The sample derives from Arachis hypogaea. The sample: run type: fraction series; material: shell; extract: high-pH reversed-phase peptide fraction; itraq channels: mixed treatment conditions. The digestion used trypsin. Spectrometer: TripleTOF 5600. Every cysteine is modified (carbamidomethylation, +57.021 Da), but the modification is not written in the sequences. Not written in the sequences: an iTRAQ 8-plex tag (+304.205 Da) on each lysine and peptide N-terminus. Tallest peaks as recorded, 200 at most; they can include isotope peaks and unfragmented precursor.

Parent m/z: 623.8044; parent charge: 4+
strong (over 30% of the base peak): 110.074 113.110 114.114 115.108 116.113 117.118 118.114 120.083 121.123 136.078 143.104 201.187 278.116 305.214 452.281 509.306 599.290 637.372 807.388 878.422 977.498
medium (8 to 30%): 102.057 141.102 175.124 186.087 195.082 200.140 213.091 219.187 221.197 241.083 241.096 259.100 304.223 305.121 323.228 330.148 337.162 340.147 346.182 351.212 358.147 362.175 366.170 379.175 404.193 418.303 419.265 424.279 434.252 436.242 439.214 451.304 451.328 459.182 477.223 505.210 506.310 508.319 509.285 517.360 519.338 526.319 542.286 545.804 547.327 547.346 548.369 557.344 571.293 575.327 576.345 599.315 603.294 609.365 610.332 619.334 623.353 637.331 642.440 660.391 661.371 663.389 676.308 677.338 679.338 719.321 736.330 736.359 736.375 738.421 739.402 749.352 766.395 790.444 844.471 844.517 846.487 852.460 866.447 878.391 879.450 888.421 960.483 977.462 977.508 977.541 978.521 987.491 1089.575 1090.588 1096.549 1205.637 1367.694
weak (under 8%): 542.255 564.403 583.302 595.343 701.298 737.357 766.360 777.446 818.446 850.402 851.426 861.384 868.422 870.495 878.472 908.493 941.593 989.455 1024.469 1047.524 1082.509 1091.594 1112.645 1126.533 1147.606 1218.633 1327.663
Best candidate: FGQEEETYNIVAAHGYFGR
ID confidence: 99%
Mods: only the fixed ones; Elemental formula: C106[13C]7H162N29[15N]O34; Monoisotopic mass: 2491.2075 Da; Error: -7.6 ppm; Cleavages seen: 11 of 18; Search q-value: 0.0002; Residues the ladder does not order: Y8-I10, G15-R19
Peak annotations: 113.110 -> tag reporter, 114.114 -> tag reporter, 115.108 -> tag reporter, 116.113 -> tag reporter, 117.118 -> tag reporter, 118.114 -> tag reporter, 136.078 -> imm. Y, 305.214 -> whole tag, 337.162 -> int AAHG, 362.175 -> y3-17, 404.193 -> y7^2+, 424.279 -> a1, 452.281 -> b1, 509.306 -> b2, 599.290 -> y5, 609.365 -> a3, 637.372 -> b3, 719.321 -> y6-17, 736.359 -> y6, 737.357 -> y6 iso1, 766.395 -> b4, 807.388 -> y7, 861.384 -> y8-17, 878.422 -> y8, 960.483 -> y9-17, 977.498 -> y9, 1024.469 -> b6, 1367.694 -> y12